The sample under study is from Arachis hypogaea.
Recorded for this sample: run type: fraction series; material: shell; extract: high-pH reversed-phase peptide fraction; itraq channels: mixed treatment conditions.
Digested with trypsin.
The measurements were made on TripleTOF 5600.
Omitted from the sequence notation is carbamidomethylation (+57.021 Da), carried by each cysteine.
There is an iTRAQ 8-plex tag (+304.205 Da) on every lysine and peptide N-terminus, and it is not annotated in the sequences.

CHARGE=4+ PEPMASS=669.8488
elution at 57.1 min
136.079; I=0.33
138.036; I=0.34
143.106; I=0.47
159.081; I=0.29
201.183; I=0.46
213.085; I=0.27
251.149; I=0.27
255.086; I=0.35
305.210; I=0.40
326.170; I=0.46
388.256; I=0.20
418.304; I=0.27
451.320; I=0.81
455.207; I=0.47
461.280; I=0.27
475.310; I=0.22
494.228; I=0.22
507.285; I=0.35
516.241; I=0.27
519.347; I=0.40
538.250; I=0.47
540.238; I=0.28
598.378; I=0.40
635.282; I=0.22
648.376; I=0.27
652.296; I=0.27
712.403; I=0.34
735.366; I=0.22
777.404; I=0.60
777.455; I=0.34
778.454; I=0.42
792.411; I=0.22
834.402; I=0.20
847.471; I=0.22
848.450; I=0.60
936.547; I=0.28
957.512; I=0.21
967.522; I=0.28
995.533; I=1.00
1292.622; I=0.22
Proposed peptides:
* TLEEAFMAVPDLETLNFK | fairly confident
PTMs: only the fixed ones | Formula: C108[13C]14H194N26[15N]2O36S | Precursor error: -25.4 ppm | Neutral mass: 2675.366 Da
Fragment annotation: tag ion at 305.210, internal PDL at 326.170, y1 at 451.320, internal PDLE at 455.207, b2 at 519.347, y2 at 598.378, b3 at 648.376, b5 at 848.450, b6 at 995.533